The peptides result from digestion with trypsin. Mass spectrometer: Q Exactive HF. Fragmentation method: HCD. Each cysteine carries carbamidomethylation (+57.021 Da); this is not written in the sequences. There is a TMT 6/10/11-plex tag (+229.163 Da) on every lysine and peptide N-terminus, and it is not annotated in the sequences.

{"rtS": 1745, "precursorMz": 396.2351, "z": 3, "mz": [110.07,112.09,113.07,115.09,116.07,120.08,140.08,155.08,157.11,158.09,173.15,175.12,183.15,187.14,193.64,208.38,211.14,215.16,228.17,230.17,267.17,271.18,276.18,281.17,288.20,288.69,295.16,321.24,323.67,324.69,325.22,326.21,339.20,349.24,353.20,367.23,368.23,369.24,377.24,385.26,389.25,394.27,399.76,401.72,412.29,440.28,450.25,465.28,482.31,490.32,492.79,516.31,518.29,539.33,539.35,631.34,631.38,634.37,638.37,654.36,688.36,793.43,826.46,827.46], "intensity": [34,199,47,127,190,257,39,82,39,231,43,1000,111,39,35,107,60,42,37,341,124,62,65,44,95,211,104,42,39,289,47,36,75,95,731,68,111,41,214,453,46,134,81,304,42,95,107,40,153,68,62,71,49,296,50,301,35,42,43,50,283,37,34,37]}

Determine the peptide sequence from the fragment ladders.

The precursor has m/z 396.2351 and charge 3+, which gives a neutral mass of 1185.683 Da.

The y ions, taken from the C-terminus, build up from water plus a proton (19.018):
y1 175.12: +156.10 = R
y2 288.20: +113.08 = L/I
y3 385.26: +97.06 = P
y4 482.31: +97.05 = P
y5 539.33: +57.02 = G
y6 654.36: +115.03 = D
The gap from the last y ion to the whole peptide (MH+) is 532.33, which corresponds to a mass that would fit F + R, after taking off the terminal +229.16

Sequence with mass gaps: [532.33]DGPPLR. Leu and Ile weigh the same, so both are written L.

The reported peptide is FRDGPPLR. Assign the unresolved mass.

The gap of 532.33 is [TMT6plex]-FR, calculated 532.332.
Its calculated mass is 1185.682 Da, and the precursor gives 1185.683.

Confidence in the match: 99%
Fragment assignments:
m/z 175.12: y(1)+ +R
m/z 288.20: y(2)+ +L
m/z 385.26: y(3)+ +P
m/z 482.31: y(4)+ +P
m/z 539.33: y(5)+ +G
m/z 654.36: y(6)+ +D
m/z 377.24: b(1)+ +F
m/z 267.17: b(2)++ +R
m/z 324.69: b(3)++ +D
m/z 353.20: b(4)++ +G
m/z 401.72: b(5)++ +P
m/z 450.25: b(6)++ +P
m/z 157.11: y(1)-H2O+
m/z 158.09: y(1)-NH3+
m/z 271.18: y(2)-NH3+
m/z 368.23: y(3)-NH3+
m/z 465.28: y(4)-NH3+
m/z 793.43: y(7)-NH3+
m/z 516.31: b(2)-NH3+
m/z 631.34: b(3)-NH3+
m/z 688.36: b(4)-NH3+
m/z 349.24: a(1)+
m/z 155.08: internal GP
m/z 183.15: internal PL-CO
m/z 211.14: internal PL
m/z 112.09: immonium R-NH3
m/z 120.08: immonium F
m/z 230.17: intact tag